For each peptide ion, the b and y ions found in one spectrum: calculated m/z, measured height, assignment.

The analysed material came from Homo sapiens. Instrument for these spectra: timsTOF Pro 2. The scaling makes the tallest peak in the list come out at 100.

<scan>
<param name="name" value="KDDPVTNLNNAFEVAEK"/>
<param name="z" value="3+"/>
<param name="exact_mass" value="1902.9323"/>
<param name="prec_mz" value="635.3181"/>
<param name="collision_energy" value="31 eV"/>
<m_z>276.16 347.19 359.16 361.69 442.23 446.26 454.23 456.21 499.25 555.28 556.27 567.79 575.30 591.79 624.81 656.33 675.34 722.37 770.37 773.40 793.41 883.45 907.45 997.49 1021.49 1111.54 1134.58 1182.57 1329.64 1349.67</m_z>
<y>15 25 35 29 16 23 33 18 26 50 49 13 46 44 19 15 27 100 27 30 22 28 37 17 17 15 9 7 12 8</y>
<assignment>"y2+" "y3+" "b3+" "y6++" "b8++" "y4+" "y8++" "b4+" "b9++" "b5+" "b10++" "y10++" "y5+" "b11++" "y11++" "b6+" "y12++" "y6+" "b7+" "y14++" "y7+" "b8+" "y8+" "b9+" "y9+" "b10+" "y10+" "b11+" "b12+" "y12+"</assignment>
</scan>

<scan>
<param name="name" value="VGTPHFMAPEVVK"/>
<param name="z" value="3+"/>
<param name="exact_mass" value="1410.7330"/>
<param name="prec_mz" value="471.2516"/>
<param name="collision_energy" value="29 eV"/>
<m_z>246.18 345.25 387.21 474.29 492.26 529.28 571.34 577.80 628.33 639.32 642.38 656.84 770.37 773.42 841.40 920.49 938.46 1057.55 1067.50 1154.60 1166.57</m_z>
<y>40 34 35 19 24 27 38 53 28 6 21 100 24 35 5 40 28 48 15 5 22</y>
<assignment>"y2+" "y3+" "y7++" "y4+" "b5+" "y9++" "y5+" "y10++" "y11++" "b6+" "y6+" "y12++" "b7+" "y7+" "b8+" "y8+" "b9+" "y9+" "b10+" "y10+" "b11+"</assignment>
</scan>

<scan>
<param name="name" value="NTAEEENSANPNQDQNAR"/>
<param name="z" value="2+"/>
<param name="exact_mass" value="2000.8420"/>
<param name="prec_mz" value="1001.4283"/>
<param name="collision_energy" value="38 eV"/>
<m_z>360.20 416.18 488.26 603.28 674.26 731.34 788.31 845.39 875.34 942.44 946.37 1056.48 1060.42 1127.52 1157.47 1214.55 1271.51 1586.68 1642.66</m_z>
<y>53 42 22 62 56 44 35 15 57 100 24 46 9 37 29 26 22 10 9</y>
<assignment>"y3+" "b4+" "y4+" "y5+" "b6+" "y6+" "b7+" "y7+" "b8+" "y8+" "b9+" "y9+" "b10+" "y10+" "b11+" "y11+" "b12+" "y14+" "b15+"</assignment>
</scan>

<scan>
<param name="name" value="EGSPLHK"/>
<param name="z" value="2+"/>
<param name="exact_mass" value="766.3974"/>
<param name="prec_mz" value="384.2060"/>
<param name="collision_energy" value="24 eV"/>
<m_z>284.17 397.26 484.24 494.31 581.34 621.30 638.36</m_z>
<y>70 79 66 78 100 12 85</y>
<assignment>"y2+" "y3+" "b5+" "y4+" "y5+" "b6+" "y6+"</assignment>
</scan>

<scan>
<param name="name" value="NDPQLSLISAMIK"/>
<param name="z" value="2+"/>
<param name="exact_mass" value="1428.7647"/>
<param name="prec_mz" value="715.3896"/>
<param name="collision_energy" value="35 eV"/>
<m_z>260.20 327.13 391.24 455.19 462.27 549.31 568.27 655.30 662.39 768.39 775.47 862.51 881.47 968.50 975.59 1039.54 1103.65 1170.58 1200.70 1283.67</m_z>
<y>22 33 43 36 13 46 53 13 52 21 71 100 47 12 34 36 16 15 28 5</y>
<assignment>"y2+" "b3+" "y3+" "b4+" "y4+" "y5+" "b5+" "b6+" "y6+" "b7+" "y7+" "y8+" "b8+" "b9+" "y9+" "b10+" "y10+" "b11+" "y11+" "b12+"</assignment>
</scan>

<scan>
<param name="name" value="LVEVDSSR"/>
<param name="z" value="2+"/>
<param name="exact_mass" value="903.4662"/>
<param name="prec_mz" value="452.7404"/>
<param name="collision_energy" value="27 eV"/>
<m_z>213.16 262.15 342.20 349.18 441.27 464.21 563.28 643.33 692.32 730.36 791.39</m_z>
<y>3 7 7 14 3 2 28 1 100 2 19</y>
<assignment>"b2+" "y2+" "b3+" "y3+" "b4+" "y4+" "y5+" "b6+" "y6+" "b7+" "y7+"</assignment>
</scan>

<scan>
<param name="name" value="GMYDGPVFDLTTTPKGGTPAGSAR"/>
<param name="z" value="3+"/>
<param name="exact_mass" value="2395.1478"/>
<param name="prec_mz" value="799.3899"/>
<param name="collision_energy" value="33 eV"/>
<m_z>279.65 352.13 467.16 499.77 524.18 550.30 558.30 600.82 651.34 707.89 716.37 720.30 765.40 773.39 838.93 867.37 888.47 936.99 965.51 982.40 998.54 1023.02 1032.49 1104.55 1111.53 1301.68</m_z>
<y>23 4 38 36 24 44 27 20 29 24 19 13 41 27 58 19 26 93 45 9 32 100 28 67 18 9</y>
<assignment>"y6++" "b3+" "b4+" "y11++" "b5+" "y12++" "y6+" "y13++" "y14++" "y15++" "y8+" "b7+" "y16++" "y9+" "y17++" "b8+" "y18++" "y19++" "y20++" "b9+" "y11+" "y21++" "b21++" "y22++" "b23++" "y14+"</assignment>
</scan>

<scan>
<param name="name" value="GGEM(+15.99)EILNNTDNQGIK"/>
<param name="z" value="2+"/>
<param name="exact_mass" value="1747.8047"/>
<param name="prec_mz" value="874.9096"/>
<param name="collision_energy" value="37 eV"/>
<m_z>317.22 445.28 520.17 559.32 633.25 674.35 746.34 775.39 860.38 889.44 974.42 1003.48 1075.47 1116.56 1229.65 1304.54</m_z>
<y>94 13 27 37 67 56 100 45 48 36 20 81 9 24 30 9</y>
<assignment>"y3+" "y4+" "b5+" "y5+" "b6+" "y6+" "b7+" "y7+" "b8+" "y8+" "b9+" "y9+" "b10+" "y10+" "y11+" "b12+"</assignment>
</scan>

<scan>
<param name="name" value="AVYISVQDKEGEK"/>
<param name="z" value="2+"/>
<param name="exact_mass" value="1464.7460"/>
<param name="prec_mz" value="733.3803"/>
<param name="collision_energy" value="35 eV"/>
<m_z>333.18 334.18 534.29 590.31 705.34 761.42 833.40 876.45 932.47 1019.50 1132.58 1133.58 1295.65 1319.65</m_z>
<y>42 42 58 100 40 32 26 19 52 50 54 20 43 34</y>
<assignment>"y3+" "b3+" "b5+" "y5+" "y6+" "b7+" "y7+" "b8+" "y8+" "y9+" "y10+" "b10+" "y11+" "b12+"</assignment>
</scan>

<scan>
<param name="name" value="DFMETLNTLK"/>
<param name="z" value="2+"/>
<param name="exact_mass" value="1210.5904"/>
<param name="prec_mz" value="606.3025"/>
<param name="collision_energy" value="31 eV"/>
<m_z>263.10 361.24 394.14 475.29 523.19 588.37 624.23 689.42 737.32 818.46 949.50 952.41</m_z>
<y>37 21 50 13 32 49 15 61 25 100 58 36</y>
<assignment>"b2+" "y3+" "b3+" "y4+" "b4+" "y5+" "b5+" "y6+" "b6+" "y7+" "y8+" "b8+"</assignment>
</scan>

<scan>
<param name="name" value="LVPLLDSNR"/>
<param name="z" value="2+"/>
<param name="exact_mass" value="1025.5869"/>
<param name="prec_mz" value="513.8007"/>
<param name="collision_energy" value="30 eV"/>
<m_z>376.19 491.22 604.30 717.39 814.44 913.51</m_z>
<y>22 9 100 45 79 11</y>
<assignment>"y3+" "y4+" "y5+" "y6+" "y7+" "y8+"</assignment>
</scan>

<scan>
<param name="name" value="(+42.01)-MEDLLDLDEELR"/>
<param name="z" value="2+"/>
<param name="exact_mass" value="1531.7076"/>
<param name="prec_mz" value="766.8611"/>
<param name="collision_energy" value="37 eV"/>
<m_z>288.20 417.25 418.13 531.21 546.29 644.30 661.32 759.32 774.40 889.43 1002.51 1115.59 1230.62</m_z>
<y>42 62 53 70 59 79 10 58 61 100 45 31 39</y>
<assignment>"y2+" "y3+" "b3+" "b4+" "y4+" "b5+" "y5+" "b6+" "y6+" "y7+" "y8+" "y9+" "y10+"</assignment>
</scan>

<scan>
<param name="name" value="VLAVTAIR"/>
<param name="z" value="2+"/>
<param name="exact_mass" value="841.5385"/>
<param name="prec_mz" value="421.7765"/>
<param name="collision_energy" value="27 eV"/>
<m_z>213.16 284.20 288.20 359.24 383.27 460.29 555.35 559.36 630.39 743.48</m_z>
<y>5 7 1 5 3 23 5 28 100 26</y>
<assignment>"b2+" "b3+" "y2+" "y3+" "b4+" "y4+" "b6+" "y5+" "y6+" "y7+"</assignment>
</scan>

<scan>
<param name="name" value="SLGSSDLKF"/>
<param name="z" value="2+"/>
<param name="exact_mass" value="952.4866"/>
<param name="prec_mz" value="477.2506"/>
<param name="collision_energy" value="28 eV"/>
<m_z>294.18 345.18 407.27 432.21 522.29 547.24 609.32 696.36 753.38 788.41 866.46</m_z>
<y>9 11 12 22 9 2 10 20 100 2 8</y>
<assignment>"y2+" "b4+" "y3+" "b5+" "y4+" "b6+" "y5+" "y6+" "y7+" "b8+" "y8+"</assignment>
</scan>